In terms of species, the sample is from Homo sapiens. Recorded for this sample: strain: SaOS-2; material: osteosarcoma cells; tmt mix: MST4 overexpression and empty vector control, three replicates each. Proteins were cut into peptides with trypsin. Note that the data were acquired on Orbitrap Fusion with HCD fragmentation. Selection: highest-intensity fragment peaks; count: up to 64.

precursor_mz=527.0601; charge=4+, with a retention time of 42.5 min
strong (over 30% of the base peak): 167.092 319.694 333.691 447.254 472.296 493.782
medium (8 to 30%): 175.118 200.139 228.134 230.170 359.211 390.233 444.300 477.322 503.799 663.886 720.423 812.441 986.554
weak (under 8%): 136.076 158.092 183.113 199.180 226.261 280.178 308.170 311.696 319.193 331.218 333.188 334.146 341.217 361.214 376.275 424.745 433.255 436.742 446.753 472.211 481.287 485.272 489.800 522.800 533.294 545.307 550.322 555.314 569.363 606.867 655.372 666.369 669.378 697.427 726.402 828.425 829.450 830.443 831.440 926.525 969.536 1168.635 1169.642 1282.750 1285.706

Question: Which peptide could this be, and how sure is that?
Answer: [TMT6plex]-ELH[Carbamidomethyl]INLIPNK[TMT6plex]QDR
Assignment confidence: 0.90

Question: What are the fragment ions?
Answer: 175.12 -> y1, 986.55 -> y6, 493.78 -> y6^2+, 550.32 -> y7^2+, 606.87 -> y8^2+, 663.89 -> y9^2+, 720.42 -> y10^2+, 359.21 -> b1, 472.30 -> b2, 666.37 -> b3, 333.69 -> b3^2+, 390.23 -> b4^2+, 447.25 -> b5^2+, 503.80 -> b6^2+, 158.09 -> y1-NH3, 436.74 -> y5-NH3^2+, 969.54 -> y6-NH3, 485.27 -> y6-NH3^2+, 655.37 -> y9-NH3^2+, 331.22 -> a1, 444.30 -> a2, 522.80 -> prec-NH3^4+, 200.14 -> internal IN-CO, 228.13 -> internal IN, 280.18 -> internal LH[Carbamidomethyl]-CO, 308.17 -> internal LH[Carbamidomethyl], 341.22 -> internal INL, 569.36 -> internal PNK[TMT6plex], 812.44 -> internal PNK[TMT6plex]QD, 230.17 -> cleaved tag

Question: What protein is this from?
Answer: Heat shock protein HSP 90-alpha (HSP90AA1, P07900), residues 75 to 87.

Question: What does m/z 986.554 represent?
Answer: m/z 986.554 is identified as y6, representing the last 6 residues (PNKQDR), charge 1+.

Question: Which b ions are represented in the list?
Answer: b1, b2, b3, b4, b5 and b6.